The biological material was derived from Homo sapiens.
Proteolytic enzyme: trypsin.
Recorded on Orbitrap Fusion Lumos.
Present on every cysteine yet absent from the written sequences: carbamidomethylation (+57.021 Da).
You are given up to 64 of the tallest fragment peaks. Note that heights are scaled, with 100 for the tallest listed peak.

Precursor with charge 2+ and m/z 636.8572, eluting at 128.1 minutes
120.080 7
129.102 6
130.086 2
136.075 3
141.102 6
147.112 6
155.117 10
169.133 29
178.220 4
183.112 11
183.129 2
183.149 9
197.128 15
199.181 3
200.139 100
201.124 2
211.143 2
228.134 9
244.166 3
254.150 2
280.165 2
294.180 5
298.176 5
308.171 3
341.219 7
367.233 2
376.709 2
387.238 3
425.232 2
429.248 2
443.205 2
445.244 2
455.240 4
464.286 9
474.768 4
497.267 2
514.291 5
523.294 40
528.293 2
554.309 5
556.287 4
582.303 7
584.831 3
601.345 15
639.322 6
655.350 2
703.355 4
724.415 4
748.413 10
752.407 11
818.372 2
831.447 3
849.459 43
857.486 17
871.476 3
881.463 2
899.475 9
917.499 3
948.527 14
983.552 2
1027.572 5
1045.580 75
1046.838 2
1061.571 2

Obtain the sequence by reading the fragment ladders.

Precursor m/z = 636.8572, charge = 2+, neutral mass = 1271.700 Da.

y fragments, read from the C-terminus, starting with one water and one proton (19.018):
y1 147.112: +128.094 = K
y2 294.180: +147.068 = F
y4 464.286: +170.106 = possibly A + V, or G + L/I
y5 601.345: +137.059 = H
y6 748.413: +147.068 = F
y7 849.459: +101.046 = T
y8 948.527: +99.068 = V
y9 1045.580: +97.053 = P
Step from the final y ion to the whole peptide (MH+): 227.13 = possibly A + R, or L/I + N, or Q + V

That gives <gap 227.13>PVTFH<gap 170.106>FK; these steps do not settle the rest.

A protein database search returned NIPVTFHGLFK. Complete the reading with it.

Gap 227.13 -> NI (227.127)
Gap 170.106 -> GL (170.106)
Peptide mass: 1271.703 Da (calculated).

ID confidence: very high
Peak annotations: 147.112 y1, 294.180 y2, 464.286 y4, 601.345 y5, 748.413 y6, 849.459 y7, 425.232 y7²⁺, 948.527 y8, 474.768 y8²⁺, 1045.580 y9, 523.294 y9²⁺, 228.134 b2, 129.102 y1-H2O, 130.086 y1-NH3, 831.447 y7-H2O, 1027.572 y9-H2O, 514.291 y9-H2O²⁺, 200.139 a2, 169.133 int(PV-CO), 183.112 int(VT-H2O), 183.149 int(IP-CO), 197.128 int(PV), 201.124 int(VT), 211.143 int(IP), 280.165 int(PVT-H2O), 298.176 int(PVT), 308.171 int(HGL), 443.205 int(TFHG), 445.244 int(PVTF), 455.240 int(FHGL), 582.303 int(PVTFH), 639.322 int(PVTFHG), 120.080 imm(F)